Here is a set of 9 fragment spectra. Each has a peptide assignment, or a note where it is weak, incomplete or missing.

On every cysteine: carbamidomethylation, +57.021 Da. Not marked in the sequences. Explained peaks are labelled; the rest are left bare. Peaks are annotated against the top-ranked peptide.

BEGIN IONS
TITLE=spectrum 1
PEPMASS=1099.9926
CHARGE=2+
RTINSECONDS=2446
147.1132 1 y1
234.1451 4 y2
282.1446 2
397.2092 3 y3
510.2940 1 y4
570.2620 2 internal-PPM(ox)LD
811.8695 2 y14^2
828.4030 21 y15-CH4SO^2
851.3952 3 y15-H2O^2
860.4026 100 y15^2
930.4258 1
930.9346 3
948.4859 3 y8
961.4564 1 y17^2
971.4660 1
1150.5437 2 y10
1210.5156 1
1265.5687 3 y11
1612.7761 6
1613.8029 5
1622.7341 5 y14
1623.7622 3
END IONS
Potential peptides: {"YNTTPPM(ox)LDSDGSFFLYSK": "good"}
Calculated monoisotopic mass: 2197.9878 Da; Backbone bonds with an ion: 10 of 18; Organism: Homo sapiens; Neutral mass: 2197.971 Da

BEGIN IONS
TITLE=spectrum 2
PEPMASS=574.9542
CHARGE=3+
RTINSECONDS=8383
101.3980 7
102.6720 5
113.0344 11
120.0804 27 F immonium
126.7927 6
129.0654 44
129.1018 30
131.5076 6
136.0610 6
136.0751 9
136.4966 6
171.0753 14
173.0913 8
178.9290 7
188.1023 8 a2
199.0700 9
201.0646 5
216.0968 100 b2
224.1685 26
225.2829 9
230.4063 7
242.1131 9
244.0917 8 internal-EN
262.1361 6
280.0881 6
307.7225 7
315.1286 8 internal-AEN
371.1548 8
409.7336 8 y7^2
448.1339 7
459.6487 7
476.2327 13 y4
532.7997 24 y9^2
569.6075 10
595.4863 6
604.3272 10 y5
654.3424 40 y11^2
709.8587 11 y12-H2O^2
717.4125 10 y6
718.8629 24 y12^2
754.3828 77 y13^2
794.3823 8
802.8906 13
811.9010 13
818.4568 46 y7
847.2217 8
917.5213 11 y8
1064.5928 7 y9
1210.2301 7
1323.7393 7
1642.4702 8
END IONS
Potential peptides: {"(carb)-TAAENEFVTLKKDVD": "firm"}
Calculated monoisotopic mass: 1721.8472 Da; Backbone bonds with an ion: 9 of 14; Neutral mass: 1721.841 Da

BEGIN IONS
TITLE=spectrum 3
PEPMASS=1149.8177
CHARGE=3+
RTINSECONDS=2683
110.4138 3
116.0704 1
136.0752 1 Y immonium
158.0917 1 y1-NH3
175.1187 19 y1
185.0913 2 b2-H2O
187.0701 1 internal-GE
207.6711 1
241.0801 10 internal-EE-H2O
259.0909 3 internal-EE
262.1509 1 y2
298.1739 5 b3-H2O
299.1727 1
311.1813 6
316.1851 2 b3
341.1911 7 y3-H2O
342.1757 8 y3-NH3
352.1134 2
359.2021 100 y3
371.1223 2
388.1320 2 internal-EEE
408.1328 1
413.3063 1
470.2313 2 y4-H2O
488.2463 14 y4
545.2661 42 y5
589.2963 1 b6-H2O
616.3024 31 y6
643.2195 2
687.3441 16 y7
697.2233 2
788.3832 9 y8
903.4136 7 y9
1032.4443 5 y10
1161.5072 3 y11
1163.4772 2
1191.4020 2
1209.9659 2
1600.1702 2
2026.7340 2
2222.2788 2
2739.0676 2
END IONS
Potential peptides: {"TTLAYGLNQEEFTDGEEEEEEEDTAAGEPSR with an M+1 precursor": "good"}
Calculated monoisotopic mass: 3445.4441 Da; Backbone bonds with an ion: 12 of 30; Organism: Homo sapiens; Neutral mass: 3446.431 Da (M+1 peak)

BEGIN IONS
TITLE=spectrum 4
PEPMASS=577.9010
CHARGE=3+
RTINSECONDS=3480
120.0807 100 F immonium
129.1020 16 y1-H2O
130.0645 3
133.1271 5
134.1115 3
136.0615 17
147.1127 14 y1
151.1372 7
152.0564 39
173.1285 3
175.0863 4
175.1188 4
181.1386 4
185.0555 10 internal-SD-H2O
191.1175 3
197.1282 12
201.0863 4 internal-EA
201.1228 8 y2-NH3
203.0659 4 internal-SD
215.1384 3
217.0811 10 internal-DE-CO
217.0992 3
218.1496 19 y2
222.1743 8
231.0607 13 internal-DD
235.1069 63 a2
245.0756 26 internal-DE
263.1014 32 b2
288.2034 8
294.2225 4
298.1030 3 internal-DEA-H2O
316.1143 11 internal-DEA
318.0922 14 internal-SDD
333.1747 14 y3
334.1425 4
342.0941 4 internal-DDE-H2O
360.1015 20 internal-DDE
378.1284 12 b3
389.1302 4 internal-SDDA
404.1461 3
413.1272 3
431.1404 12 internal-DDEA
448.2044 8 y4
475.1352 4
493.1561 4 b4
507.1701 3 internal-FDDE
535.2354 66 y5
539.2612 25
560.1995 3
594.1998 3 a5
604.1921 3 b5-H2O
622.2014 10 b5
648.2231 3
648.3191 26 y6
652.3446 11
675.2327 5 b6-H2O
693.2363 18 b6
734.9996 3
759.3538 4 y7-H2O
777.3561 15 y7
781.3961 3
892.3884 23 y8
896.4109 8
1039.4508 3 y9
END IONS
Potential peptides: {"DFDDEAFDEISDDAK": "firm"}
Calculated monoisotopic mass: 1730.6795 Da; Backbone bonds with an ion: 13 of 14; Organism: Homo sapiens; Neutral mass: 1730.681 Da

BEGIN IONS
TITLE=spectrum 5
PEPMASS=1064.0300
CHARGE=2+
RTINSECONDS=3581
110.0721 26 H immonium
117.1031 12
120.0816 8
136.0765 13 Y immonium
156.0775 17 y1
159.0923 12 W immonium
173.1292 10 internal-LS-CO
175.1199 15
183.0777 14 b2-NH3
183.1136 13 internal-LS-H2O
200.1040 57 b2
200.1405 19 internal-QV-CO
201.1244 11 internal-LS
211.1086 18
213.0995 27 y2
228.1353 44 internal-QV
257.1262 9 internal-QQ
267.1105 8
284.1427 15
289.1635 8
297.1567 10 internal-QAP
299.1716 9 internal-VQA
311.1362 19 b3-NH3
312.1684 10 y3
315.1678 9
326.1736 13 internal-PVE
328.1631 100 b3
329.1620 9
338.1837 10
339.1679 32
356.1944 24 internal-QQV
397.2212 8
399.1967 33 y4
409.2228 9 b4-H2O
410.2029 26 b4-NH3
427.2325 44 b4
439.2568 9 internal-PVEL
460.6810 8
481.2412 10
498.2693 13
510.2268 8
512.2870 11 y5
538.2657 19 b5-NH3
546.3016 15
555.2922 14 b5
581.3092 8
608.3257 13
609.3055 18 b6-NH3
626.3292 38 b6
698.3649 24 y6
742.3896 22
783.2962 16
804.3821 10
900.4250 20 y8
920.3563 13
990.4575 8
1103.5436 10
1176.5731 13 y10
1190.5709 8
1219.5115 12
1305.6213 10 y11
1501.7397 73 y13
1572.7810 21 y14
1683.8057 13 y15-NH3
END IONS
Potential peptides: {"AQQVQAPVELYSDWLSVGH": "firm"}
Calculated monoisotopic mass: 2126.0433 Da; Backbone bonds with an ion: 14 of 18; Organism: Homo sapiens; Neutral mass: 2126.045 Da

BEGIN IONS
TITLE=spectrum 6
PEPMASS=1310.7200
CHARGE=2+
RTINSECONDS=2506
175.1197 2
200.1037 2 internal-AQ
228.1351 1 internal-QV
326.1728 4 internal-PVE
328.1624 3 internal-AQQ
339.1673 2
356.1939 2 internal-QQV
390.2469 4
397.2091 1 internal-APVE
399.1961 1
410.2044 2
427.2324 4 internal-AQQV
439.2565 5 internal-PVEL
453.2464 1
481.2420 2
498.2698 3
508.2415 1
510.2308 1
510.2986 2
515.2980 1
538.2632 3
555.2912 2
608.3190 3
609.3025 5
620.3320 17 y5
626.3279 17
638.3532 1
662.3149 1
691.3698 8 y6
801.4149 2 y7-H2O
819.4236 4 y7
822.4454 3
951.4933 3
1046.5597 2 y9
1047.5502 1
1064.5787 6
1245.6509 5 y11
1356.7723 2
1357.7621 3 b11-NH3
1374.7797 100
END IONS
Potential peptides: {"RMTKVVRDFLKAQQVQAPVELY with an M+1 precursor": "speculative", "RMTKVVRDFLKAQ(deam)QVQAPVELY": "speculative", "RMTKVVRDFLKAQQ(deam)VQAPVELY": "speculative"}
Neutral mass: 2619.425 Da (M+1 peak)

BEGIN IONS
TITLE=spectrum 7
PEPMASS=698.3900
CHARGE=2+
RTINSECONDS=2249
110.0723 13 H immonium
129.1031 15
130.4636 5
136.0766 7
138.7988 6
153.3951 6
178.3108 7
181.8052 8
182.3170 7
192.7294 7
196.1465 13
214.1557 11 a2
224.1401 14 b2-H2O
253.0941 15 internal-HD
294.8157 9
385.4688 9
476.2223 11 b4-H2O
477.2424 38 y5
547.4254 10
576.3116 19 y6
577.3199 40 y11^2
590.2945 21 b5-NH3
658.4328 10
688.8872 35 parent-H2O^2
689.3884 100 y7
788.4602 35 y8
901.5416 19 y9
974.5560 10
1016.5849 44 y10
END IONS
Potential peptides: {"QIHDIVLVGGSTR with an M+1 precursor": "good"}
Calculated monoisotopic mass: 1393.7678 Da; Backbone bonds with an ion: 7 of 12; Neutral mass: 1394.765 Da (M+1 peak)

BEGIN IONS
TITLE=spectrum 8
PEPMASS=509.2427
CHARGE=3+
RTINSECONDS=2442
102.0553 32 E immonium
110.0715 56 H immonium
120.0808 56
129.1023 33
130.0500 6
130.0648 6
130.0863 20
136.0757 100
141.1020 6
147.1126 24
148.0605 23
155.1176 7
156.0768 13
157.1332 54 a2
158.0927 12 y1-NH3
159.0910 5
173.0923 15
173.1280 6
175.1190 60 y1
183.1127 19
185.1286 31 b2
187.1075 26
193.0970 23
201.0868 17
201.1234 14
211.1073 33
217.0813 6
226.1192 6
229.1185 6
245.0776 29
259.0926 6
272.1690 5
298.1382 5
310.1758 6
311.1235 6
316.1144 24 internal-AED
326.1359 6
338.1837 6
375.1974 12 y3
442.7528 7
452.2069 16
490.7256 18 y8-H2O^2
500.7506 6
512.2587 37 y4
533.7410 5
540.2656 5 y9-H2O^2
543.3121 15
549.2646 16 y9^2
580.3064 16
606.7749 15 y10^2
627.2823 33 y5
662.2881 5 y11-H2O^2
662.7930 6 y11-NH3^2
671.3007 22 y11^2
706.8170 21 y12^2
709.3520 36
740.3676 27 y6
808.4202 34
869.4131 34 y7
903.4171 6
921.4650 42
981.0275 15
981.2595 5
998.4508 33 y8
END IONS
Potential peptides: {"LAEDVEEIDHAER": "firm"}
Calculated monoisotopic mass: 1524.7056 Da; Backbone bonds with an ion: 11 of 12; Organism: Homo sapiens; Neutral mass: 1524.706 Da

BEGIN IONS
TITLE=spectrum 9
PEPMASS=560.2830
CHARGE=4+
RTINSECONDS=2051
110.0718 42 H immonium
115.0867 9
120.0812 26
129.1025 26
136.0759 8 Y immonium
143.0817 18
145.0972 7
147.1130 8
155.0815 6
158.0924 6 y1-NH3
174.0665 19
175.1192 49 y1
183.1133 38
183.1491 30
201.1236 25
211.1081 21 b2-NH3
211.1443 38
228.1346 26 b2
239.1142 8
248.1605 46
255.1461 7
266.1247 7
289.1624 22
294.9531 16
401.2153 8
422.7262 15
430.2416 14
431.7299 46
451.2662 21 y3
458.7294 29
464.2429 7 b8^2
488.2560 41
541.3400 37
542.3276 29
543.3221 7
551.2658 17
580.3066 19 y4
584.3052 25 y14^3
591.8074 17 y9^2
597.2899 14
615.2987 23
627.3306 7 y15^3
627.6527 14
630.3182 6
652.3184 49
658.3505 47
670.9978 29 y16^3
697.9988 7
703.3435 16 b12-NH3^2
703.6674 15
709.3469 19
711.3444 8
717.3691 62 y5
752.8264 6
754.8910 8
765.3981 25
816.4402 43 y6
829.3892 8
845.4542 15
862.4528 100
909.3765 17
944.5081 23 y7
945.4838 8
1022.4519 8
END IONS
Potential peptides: {"LNMESRPVETHQVHEYLR": "firm"}
Calculated monoisotopic mass: 2237.1011 Da; Backbone bonds with an ion: 11 of 17; Organism: Homo sapiens; Neutral mass: 2237.103 Da

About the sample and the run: Derived from Homo sapiens. Fragmentation: HCD.